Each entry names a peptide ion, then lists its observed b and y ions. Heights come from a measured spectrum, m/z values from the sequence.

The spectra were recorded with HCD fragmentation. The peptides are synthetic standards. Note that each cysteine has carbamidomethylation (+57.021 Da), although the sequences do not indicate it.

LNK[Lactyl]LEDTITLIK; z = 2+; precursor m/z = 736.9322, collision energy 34
147.113: 66 (y1)
228.134: 41 (b2)
260.197: 34 (y2)
373.281: 19 (y3)
428.250: 100 (b3)
474.329: 51 (y4)
803.487: 24 (y7)
932.530: 63 (y8)
1045.614: 53 (y9)
1245.730: 28 (y10)

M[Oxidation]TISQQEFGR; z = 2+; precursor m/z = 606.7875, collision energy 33
175.119: 49 (y1)
232.140: 19 (y2)
249.090: 58 (b2)
362.174: 22 (b3)
379.209: 26 (y3)
508.251: 17 (y4)
636.310: 21 (y5)
764.369: 18 (y6)
851.401: 100 (y7)
964.485: 25 (y8)
1065.532: 7 (y9)

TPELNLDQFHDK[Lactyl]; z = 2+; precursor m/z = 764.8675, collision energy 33
110.071: 48 (imm H)
199.108: 99 (b2)
328.150: 100 (b3)
334.161: 49 (y2)
441.234: 22 (b4)
471.220: 39 (y3)
618.288: 35 (y4)
714.344: 42 (y11^2+)
746.347: 24 (y5)
861.374: 43 (y6)
974.458: 28 (y7)
1088.501: 64 (y8)
1201.585: 43 (y9)
1330.627: 26 (y10)

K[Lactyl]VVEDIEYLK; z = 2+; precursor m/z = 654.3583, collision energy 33
147.113: 18 (y1)
260.197: 11 (y2)
300.192: 36 (b2)
399.260: 13 (b3)
423.260: 23 (y3)
528.303: 3 (b4)
552.303: 12 (y4)
643.330: 3 (b5)
665.387: 14 (y5)
756.414: 2 (b6)
780.414: 14 (y6)
885.456: 5 (b7)
909.456: 33 (y7)
1008.525: 100 (y8)
1107.593: 19 (y9)

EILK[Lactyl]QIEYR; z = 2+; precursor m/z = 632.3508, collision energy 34
175.119: 24 (y1)
243.134: 31 (b2)
338.182: 44 (y2)
356.218: 2 (b3)
454.745: 8 (y6^2+)
467.225: 29 (y3)
511.287: 5 (y7^2+)
556.334: 1 (b4)
580.309: 38 (y4)
684.393: 2 (b5)
708.367: 100 (y5)
908.484: 86 (y6)
1021.568: 84 (y7)
1134.652: 2 (y8)

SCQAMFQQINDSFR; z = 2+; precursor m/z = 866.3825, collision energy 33
175.119: 21 (y1)
248.070: 35 (b2)
322.187: 5 (y2)
376.129: 31 (b3)
409.219: 40 (y3)
447.166: 46 (b4)
524.246: 9 (y4)
578.206: 7 (b5)
638.289: 29 (y5)
725.275: 2 (b6)
751.373: 28 (y6)
879.432: 39 (y7)
1007.490: 55 (y8)
1154.559: 100 (y9)
1285.599: 72 (y10)
1356.636: 53 (y11)
1484.695: 16 (y12)

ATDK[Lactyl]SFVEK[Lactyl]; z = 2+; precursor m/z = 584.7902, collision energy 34
173.092: 51 (b2)
219.134: 11 (y1)
348.177: 66 (y2)
441.234: 16 (y6^2+)
447.245: 39 (y3)
549.272: 30 (y8^2+)
594.313: 31 (y4)
681.345: 100 (y5)
881.461: 64 (y6)
996.488: 100 (y7)
1097.536: 13 (y8)

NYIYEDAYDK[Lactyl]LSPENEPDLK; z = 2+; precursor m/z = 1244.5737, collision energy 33
147.113: 12 (y1)
260.197: 41 (y2)
278.114: 82 (b2)
391.198: 85 (b3)
472.277: 100 (y4)
715.362: 31 (y6)
941.457: 91 (y8)
1028.490: 63 (y9)
1456.717: 25 (y12)
1619.780: 16 (y13)